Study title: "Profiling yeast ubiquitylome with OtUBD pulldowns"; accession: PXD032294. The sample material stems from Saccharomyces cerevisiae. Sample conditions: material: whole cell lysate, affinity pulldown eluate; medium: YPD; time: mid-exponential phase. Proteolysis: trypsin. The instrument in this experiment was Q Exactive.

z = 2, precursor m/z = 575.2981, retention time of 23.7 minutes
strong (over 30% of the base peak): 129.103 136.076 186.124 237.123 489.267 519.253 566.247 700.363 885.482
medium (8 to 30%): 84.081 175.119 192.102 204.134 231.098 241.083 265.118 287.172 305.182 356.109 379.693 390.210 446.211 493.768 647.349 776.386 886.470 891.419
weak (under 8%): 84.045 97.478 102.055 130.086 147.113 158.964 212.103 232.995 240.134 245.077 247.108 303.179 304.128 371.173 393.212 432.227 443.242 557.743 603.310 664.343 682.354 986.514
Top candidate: YTGKPNPSTGK
Reliability: 0.99
Modified residues: none; Elemental formula: C50H80N14O17; Theoretical neutral mass: 1148.5826 Da; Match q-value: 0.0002; Protein match: Isocitrate dehydrogenase [NAD] subunit 2, mitochondrial (IDH2, P28241); Organism: Saccharomyces cerevisiae; Observed mass: 1148.582 Da; Order taken from the database: G3-K4
Ion assignments: 84.08: immonium K-NH3 | 129.10: y1-H2O | 130.09: y1-NH3 | 136.08: immonium Y | 147.11: y1 | 186.12: y2-H2O | 204.13: y2 | 212.10: int. PN | 237.12: a2 | 247.11: b2-H2O | 265.12: b2 | 287.17: y3-H2O | 304.13: b3-H2O | 305.18: y3 | 379.69: b7++ | 432.23: b4-H2O | 443.24: y9++ | 489.27: y5 | 493.77: y10++ | 603.31: y6 | 682.35: y7-H2O | 700.36: y7 | 885.48: y9